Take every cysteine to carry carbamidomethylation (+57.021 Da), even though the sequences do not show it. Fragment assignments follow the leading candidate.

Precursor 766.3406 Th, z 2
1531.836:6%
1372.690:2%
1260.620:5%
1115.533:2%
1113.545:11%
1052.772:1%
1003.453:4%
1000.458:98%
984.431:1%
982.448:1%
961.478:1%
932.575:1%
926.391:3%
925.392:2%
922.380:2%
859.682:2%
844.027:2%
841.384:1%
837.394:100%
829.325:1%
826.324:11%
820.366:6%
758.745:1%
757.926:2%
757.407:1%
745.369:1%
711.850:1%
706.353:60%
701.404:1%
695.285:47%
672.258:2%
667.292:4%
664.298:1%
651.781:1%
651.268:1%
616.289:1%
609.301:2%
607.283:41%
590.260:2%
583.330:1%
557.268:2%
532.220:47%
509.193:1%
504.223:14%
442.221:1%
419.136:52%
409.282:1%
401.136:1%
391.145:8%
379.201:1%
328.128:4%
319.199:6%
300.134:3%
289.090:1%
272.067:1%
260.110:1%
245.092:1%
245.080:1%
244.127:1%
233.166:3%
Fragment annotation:
319.20	y3 +TAK
607.28	y5 +CQ
706.35	y6 +V
837.39	y7 +M
1000.46	y8 +Y
1113.55	y9 +L
557.27	y9²⁺
1260.62	y10 +F
272.07	b2 +[Gln->pyro-Glu]-QC
419.14	b3 +F
532.22	b4 +L
695.29	b5 +Y
826.32	b6 +M
925.39	b7 +V
590.26	y5-NH3
820.37	y7-NH3
982.45	y8-H2O
391.15	a3
504.22	a4
667.29	a5
Likeliest peptide: [Gln->pyro-Glu]-QCFLYMVCQTAK (99%)
Molecular formula: C67H102N16O19S3
Theoretical neutral mass: 1530.6669 Da
Cleavages seen: 7 of 11
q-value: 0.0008
Source protein: Glycine N-acyltransferase-like protein Keg1 (Keg1, Q9DCY0)
Position in protein: 129-140
Precursor neutral mass: 1530.667 Da
Order taken from the database: Q1-C2, C8-Q9, T10-K12

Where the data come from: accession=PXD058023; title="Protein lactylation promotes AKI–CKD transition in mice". Biological source: Mus musculus. Digestion protease: trypsin. Mass spectrometer: timsTOF Pro. Processing: isotope clusters collapsed and converted to charge 1; other peaks left as measured.